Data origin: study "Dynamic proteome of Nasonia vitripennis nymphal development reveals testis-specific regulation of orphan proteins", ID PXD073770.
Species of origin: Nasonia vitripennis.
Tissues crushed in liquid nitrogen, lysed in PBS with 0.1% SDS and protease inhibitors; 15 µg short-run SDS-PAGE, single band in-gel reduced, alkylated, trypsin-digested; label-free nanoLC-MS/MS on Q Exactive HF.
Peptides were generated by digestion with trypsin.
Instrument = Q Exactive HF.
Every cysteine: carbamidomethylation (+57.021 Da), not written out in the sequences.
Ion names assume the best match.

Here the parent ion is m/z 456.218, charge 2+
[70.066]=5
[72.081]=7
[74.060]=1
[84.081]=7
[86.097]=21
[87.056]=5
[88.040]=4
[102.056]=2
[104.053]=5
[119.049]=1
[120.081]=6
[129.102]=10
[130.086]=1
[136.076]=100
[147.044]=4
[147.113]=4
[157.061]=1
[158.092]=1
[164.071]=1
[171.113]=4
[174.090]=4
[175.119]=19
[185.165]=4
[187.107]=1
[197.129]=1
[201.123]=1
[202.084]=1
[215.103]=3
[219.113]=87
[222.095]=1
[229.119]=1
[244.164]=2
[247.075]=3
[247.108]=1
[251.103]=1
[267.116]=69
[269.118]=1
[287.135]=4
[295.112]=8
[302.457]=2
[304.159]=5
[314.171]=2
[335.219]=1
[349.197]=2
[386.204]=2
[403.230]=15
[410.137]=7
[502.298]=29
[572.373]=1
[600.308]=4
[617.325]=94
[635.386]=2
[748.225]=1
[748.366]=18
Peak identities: 175.12 [y1]; 304.16 [y2]; 403.23 [y3]; 502.30 [y4]; 617.33 [y5]; 748.37 [y6]; 295.11 [b2]; 410.14 [b3]; 158.09 [y1-NH3]; 287.14 [y2-NH3]; 386.20 [y3-NH3]; 267.12 [a2]; 187.11 [int. DV-CO]; 201.12 [int. VE-CO]; 215.10 [int. DV]; 229.12 [int. VE]; 247.08 [int. MD]; 314.17 [int. DVV]; 72.08 [immonium V]; 88.04 [immonium D]; 102.06 [immonium E]; 104.05 [immonium M]; 136.08 [immonium Y]
Peptide candidates:
1. YMDVVER (0.99)
Elemental formula: C39H62N10O13S
Explained intensity: 68%
Backbone bonds with an ion: 6 of 6
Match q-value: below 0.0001
Protein match: Transferrin (A0A7M7QMN1)
Observed mass: 910.421 Da